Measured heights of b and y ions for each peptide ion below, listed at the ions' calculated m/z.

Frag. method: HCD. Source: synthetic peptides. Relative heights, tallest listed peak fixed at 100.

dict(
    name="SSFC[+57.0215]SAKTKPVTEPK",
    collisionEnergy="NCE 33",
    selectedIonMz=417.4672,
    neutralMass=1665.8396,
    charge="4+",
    peaks=[(147.11, 29, "y1"), (175.07, 23, "b2"), (244.17, 100, "y2"), (335.69, 29, "y6 2+"), (373.21, 3, "y3"), (399.74, 3, "y7 2+"), (449.24, 9, "y12 3+"), (474.26, 18, "y4"), (498.27, 14, "y13 3+"), (514.31, 4, "y9 2+"), (549.83, 9, "y10 2+"), (573.32, 9, "y5"), (593.35, 34, "y11 2+"), (670.38, 43, "y6"), (673.36, 64, "y12 2+"), (798.47, 4, "y7"), (899.52, 10, "y8")]
)

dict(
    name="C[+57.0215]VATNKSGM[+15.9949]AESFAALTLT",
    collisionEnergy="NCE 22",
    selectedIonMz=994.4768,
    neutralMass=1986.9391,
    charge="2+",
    peaks=[(260.11, 4, "b2"), (331.14, 9, "b3"), (334.20, 12, "y3"), (432.19, 3, "b4"), (447.28, 9, "y4"), (518.32, 5, "y5"), (589.36, 4, "y6"), (674.33, 4, "b6"), (700.30, 2, "b13 2+"), (735.82, 23, "b14 2+"), (761.36, 3, "b7"), (771.34, 72, "b15 2+"), (827.88, 67, "b16 2+"), (829.41, 2, "y16 2+"), (878.41, 100, "b17 2+"), (934.95, 44, "b18 2+"), (965.42, 3, "b9"), (1036.46, 3, "b10"), (1165.50, 10, "b11"), (1252.53, 4, "b12"), (1399.60, 8, "b13"), (1470.64, 8, "b14"), (1541.67, 10, "b15"), (1654.76, 4, "b16")]
)

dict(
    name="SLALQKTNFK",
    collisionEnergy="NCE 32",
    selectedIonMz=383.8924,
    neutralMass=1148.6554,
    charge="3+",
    peaks=[(147.11, 61, "y1"), (201.12, 79, "b2"), (272.16, 10, "b3"), (294.18, 41, "y2"), (319.19, 4, "y5 2+"), (383.22, 13, "y6 2+"), (408.22, 31, "y3"), (439.76, 37, "y7 2+"), (475.28, 41, "y8 2+"), (509.27, 100, "y4"), (531.82, 4, "y9 2+"), (637.37, 100, "y5"), (765.43, 60, "y6"), (878.51, 12, "y7")]
)

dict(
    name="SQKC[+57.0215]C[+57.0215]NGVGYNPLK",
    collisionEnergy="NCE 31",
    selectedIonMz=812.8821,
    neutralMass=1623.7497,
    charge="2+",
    peaks=[(147.11, 30, "y1"), (216.10, 54, "b2"), (260.20, 10, "y2"), (344.19, 8, "b3"), (357.25, 88, "y3"), (471.29, 32, "y4"), (504.22, 28, "b4"), (634.36, 8, "y5"), (634.76, 7, "b11 2+"), (664.25, 6, "b5"), (691.38, 62, "y6"), (705.34, 100, "y12 2+"), (778.30, 8, "b6"), (790.45, 11, "y7"), (847.47, 29, "y8"), (934.39, 16, "b8"), (961.51, 23, "y9"), (1121.54, 47, "y10"), (1154.47, 9, "b10"), (1268.51, 35, "b11"), (1281.57, 91, "y11"), (1409.67, 32, "y12"), (1478.65, 6, "b13")]
)

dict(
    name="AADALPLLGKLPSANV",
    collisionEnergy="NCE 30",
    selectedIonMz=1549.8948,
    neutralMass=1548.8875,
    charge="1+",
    peaks=[(258.11, 17, "b3"), (329.15, 40, "b4"), (442.23, 68, "b5"), (487.25, 61, "y5"), (539.28, 27, "b6"), (600.34, 14, "y6"), (652.37, 51, "b7"), (728.43, 17, "y7"), (765.45, 35, "b8"), (785.45, 39, "y8"), (822.47, 13, "b9"), (898.54, 13, "y9"), (950.57, 16, "b10"), (1063.65, 100, "b11"), (1108.67, 23, "y11")]
)

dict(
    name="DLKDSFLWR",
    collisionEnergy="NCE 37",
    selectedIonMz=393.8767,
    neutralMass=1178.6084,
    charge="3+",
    peaks=[(175.12, 100, "y1"), (237.64, 1, "y3 2+"), (357.21, 6, "b3"), (361.20, 84, "y2"), (472.24, 9, "b4"), (474.28, 48, "y3"), (559.27, 8, "b5"), (621.35, 3, "y4"), (706.34, 2, "b6"), (708.38, 2, "y5"), (823.41, 3, "y6")]
)

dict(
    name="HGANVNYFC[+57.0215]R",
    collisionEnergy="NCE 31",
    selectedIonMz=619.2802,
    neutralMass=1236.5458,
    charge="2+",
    peaks=[(175.12, 16, "y1"), (195.09, 52, "b2"), (266.12, 13, "b3"), (335.15, 7, "y2"), (380.17, 12, "y5 2+"), (380.17, 12, "b4"), (479.24, 10, "b5"), (482.22, 9, "y3"), (593.28, 4, "b6"), (645.28, 11, "y4"), (756.34, 6, "b7"), (759.32, 31, "y5"), (858.39, 16, "y6"), (903.41, 3, "b8"), (972.44, 31, "y7"), (1043.47, 47, "y8"), (1100.49, 100, "y9")]
)